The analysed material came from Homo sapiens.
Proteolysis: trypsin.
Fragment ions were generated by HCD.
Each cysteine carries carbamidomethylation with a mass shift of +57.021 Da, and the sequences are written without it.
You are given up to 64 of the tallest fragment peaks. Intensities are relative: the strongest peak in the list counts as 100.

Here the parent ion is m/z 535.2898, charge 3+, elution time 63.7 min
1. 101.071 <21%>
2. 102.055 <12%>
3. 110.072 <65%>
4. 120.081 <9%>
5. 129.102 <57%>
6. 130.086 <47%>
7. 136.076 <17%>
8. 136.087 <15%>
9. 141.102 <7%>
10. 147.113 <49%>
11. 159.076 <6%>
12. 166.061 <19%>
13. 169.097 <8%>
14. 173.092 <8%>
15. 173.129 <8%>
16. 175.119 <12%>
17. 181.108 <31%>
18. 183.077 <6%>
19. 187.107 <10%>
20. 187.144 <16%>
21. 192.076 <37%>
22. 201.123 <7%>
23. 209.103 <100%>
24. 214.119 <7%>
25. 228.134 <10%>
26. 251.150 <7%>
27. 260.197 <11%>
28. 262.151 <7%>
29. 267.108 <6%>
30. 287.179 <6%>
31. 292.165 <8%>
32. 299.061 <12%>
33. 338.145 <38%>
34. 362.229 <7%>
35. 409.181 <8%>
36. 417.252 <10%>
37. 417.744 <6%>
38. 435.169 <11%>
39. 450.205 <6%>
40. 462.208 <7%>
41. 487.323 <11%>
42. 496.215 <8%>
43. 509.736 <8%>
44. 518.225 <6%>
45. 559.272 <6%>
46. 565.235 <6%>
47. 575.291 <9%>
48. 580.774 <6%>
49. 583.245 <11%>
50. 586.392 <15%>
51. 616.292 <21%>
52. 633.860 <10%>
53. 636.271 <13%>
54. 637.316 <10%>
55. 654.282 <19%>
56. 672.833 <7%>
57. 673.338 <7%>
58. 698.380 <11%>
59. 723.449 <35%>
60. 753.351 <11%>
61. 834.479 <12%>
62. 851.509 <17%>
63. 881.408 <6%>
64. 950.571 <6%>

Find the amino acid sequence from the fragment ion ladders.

The precursor ion (m/z 535.2898, charge 3+) has a neutral mass of 1602.848 Da.

y ions read from the C-terminal end; the starting point is water plus a proton (19.018):
y1 147.113: +128.095 = K
y2 260.197: +113.084 = L/I
y4 487.323: +227.126 = a gap that may be A + R, or L/I + N, or Q + V (this step gives no order)
y5 586.392: +99.069 = V
y6 723.449: +137.057 = H
y7 851.509: +128.060 = Q
y8 950.571: +99.062 = V
The gap from the last y ion to the whole peptide (MH+) is 653.28, which corresponds to a gap (residues unknown)

b series, read from the N-terminus, starting from a proton (1.007):
b2 209.103: +208.096 = a gap that may be A + H (this step gives no order)
b3 338.145: +129.042 = E
b4 409.181: +71.036 = A
b5 496.215: +87.034 = S
b6 583.245: +87.030 = S
b7 654.282: +71.037 = A
b8 753.351: +99.069 = V
b9 881.408: +128.057 = Q

The steps fix <208.096>EASSAVQHV<227.126>LK, where a mass stands for residues that they leave open. L is written for L/I.

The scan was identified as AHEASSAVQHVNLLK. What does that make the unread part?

- AH: calculated 208.096, observed 208.096
- NL: calculated 227.127, observed 227.126
Calculated mass 1602.848 Da; observed 1602.848 Da.

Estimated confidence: 99%
Assigned peaks:
- immonium Q, 101.071
- immonium E, 102.055
- immonium H, 110.072
- y_1-H2O, 129.102
- y_1-NH3, 130.086
- y_1, 147.113
- internal AS, 159.076
- a_2, 181.108
- y_3(2+), 187.144
- b_2, 209.103
- internal VN, 214.119
- internal VQ, 228.134
- y_2, 260.197
- internal HE, 267.108
- b_3, 338.145
- y_6(2+), 362.229
- b_4, 409.181
- y_7-NH3(2+), 417.744
- y_4, 487.323
- b_5, 496.215
- b_10(2+), 509.736
- b_11(2+), 559.272
- b_6-H2O, 565.235
- b_6, 583.245
- y_5, 586.392
- b_12(2+), 616.292
- y_12(2+), 633.860
- b_7-H2O, 636.271
- b_7, 654.282
- b_13(2+), 672.833
- b_13(2+)+i, 673.338
- y_13(2+), 698.380
- y_6, 723.449
- b_8, 753.351
- y_7-NH3, 834.479
- y_7, 851.509
- b_9, 881.408
- y_8, 950.571